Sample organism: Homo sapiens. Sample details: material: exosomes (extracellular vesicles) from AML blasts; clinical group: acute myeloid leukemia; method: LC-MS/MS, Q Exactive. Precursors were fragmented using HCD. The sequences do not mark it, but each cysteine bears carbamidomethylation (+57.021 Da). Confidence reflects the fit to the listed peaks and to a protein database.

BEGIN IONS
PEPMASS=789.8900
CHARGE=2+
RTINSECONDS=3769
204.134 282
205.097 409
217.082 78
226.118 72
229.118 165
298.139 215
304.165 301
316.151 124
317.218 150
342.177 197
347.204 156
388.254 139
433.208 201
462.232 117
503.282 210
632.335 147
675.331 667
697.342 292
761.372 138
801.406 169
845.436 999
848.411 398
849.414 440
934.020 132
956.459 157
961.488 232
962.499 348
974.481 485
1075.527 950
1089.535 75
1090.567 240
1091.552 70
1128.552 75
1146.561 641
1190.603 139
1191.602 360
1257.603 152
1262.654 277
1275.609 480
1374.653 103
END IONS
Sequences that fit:
1. GFVEATEGLGDDALGK - almost certain
PTMs: none; Precursor mass error: +5.1 ppm; Matched intensity: 60%; Species: Homo sapiens; Order not shown by the fragments: G8-L9, G10-D11, G15-K16
Matched peaks:
204.134  y2
205.097  b2
229.118  int VE
304.165  b3
317.218  y3
388.254  y4
433.208  b4
503.282  y5
675.331  y7
761.372  y15^2+
845.436  y9
956.459  y10-H2O
974.481  y10
1075.527  y11
1128.552  y12-H2O
1146.561  y12
1257.603  y13-H2O
1275.609  y13